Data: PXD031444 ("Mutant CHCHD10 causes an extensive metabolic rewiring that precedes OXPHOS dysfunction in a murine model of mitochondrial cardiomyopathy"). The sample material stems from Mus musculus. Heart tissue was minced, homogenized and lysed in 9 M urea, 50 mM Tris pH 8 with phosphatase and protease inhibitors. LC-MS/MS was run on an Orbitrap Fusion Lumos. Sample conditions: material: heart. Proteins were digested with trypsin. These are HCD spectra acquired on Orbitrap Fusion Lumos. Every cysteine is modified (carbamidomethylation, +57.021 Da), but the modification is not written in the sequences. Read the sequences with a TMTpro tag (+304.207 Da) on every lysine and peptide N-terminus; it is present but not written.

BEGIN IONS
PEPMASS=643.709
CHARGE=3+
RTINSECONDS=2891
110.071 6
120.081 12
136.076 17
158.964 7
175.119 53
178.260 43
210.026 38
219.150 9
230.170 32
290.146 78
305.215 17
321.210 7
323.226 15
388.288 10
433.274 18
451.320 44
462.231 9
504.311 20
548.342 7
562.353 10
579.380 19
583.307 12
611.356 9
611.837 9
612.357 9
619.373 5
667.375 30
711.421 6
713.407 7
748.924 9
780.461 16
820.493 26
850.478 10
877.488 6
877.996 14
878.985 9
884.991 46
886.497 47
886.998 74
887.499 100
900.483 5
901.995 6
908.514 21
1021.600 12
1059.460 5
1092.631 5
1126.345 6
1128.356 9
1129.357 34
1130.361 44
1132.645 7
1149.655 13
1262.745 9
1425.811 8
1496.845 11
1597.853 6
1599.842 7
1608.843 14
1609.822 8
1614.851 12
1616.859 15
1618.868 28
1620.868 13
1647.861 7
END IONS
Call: QAYIQLAKDDR - 99%
Elemental formula: C73[13C]14H143N19[15N]4O25; Monoisotopic mass: 1928.0977 Da; Share of listed intensity explained: 32%; Bond coverage: 9 of 10; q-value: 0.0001; Source protein: Transcription factor A, mitochondrial (Tfam, P40630); Species: Mus musculus; Observed mass: 1928.105 Da
Peak annotations: imm. Y 136.08, y1+ 175.12, y2+ 290.15, intact tag 305.22, b1+ 433.27, b2+ 504.31, AKD internal 619.37, b3+ 667.38, y9++ 713.41, y10++ 748.92, b4+ 780.46, b9++ 820.49, b10++ 878.00, b5+ 908.51, b6+ 1021.60, b7+ 1092.63, y7+ 1149.66, y8+ 1262.75, y9+ 1425.81, y10+ 1496.85